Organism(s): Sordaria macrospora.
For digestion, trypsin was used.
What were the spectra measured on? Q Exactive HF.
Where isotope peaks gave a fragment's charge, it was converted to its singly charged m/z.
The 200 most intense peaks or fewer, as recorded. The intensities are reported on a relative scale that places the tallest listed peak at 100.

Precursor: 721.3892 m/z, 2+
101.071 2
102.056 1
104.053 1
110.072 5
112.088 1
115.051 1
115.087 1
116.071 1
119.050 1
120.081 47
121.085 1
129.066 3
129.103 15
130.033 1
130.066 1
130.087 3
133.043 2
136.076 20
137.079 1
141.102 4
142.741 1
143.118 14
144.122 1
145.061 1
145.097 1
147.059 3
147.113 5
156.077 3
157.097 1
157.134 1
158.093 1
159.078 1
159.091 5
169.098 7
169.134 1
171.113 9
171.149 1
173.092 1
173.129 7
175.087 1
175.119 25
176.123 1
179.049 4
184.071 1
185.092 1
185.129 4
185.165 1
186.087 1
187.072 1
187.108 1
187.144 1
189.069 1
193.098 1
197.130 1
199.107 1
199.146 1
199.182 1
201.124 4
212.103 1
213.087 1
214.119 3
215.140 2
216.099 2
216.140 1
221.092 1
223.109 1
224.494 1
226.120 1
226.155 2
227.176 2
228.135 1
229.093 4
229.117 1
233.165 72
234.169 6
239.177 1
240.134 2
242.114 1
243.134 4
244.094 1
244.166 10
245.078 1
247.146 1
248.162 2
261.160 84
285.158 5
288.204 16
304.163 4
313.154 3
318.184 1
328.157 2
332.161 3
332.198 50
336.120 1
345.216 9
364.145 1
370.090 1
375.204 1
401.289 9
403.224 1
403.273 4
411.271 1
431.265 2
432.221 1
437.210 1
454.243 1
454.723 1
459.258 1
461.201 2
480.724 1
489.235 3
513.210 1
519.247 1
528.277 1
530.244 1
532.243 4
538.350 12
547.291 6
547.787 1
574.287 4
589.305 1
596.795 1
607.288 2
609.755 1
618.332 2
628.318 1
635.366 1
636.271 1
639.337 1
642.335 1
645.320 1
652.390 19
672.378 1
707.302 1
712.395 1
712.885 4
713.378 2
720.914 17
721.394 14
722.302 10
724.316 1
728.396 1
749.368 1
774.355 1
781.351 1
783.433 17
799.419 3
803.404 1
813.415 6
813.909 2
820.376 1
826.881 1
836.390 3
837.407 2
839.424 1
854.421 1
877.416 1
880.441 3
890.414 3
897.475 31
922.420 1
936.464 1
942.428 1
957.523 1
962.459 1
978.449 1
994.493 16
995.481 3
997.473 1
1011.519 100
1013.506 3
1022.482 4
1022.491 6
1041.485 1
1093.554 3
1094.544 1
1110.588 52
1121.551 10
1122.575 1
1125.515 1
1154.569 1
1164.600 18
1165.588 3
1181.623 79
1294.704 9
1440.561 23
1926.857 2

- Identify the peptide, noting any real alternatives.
  FLAVNNMNHILR - very strong, 99%

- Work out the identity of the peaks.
  y1 175.119, y2 288.204, y3 401.289, y4 538.350, y5 652.390, y6 783.433, y7 897.475, y8 1011.519, y9 1110.588, y10 1181.623, y11 1294.704, b2 261.160, b3 332.198, b4 431.265, y1-NH3 158.093, y5-NH3 635.366, y7-NH3 880.441, y8-NH3 994.493, y9-NH3 1093.554, y10-NH3 1164.600, b5-NH3 528.277, a2 233.165, a4 403.273, parent-NH3 2+ 712.885, parent 2+ 721.394, internal-AV-CO 143.118, internal-LA-CO 157.134, internal-AV 171.113, internal-LA 185.129, internal-IL-CO 199.182, internal-VN 214.119, internal-IL 227.176, internal-NN 229.093, internal-AVN 285.158, imm(M) 104.053, imm(H) 110.072, imm(R-NH3) 112.088, imm(F) 120.081, imm(F) M+1 121.085, internal-AV-CO M+1 144.122, y1 M+1 176.123, a2 M+1 234.169

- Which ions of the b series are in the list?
  b2, b3 and b4.

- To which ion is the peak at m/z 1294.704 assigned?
  The ion observed at m/z 1294.704 is y11. It represents the last 11 residues (LAVNNMNHILR), charge 1+.

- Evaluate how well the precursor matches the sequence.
  The calculated value is m/z 721.3903, and the resulting error is -1.5 ppm.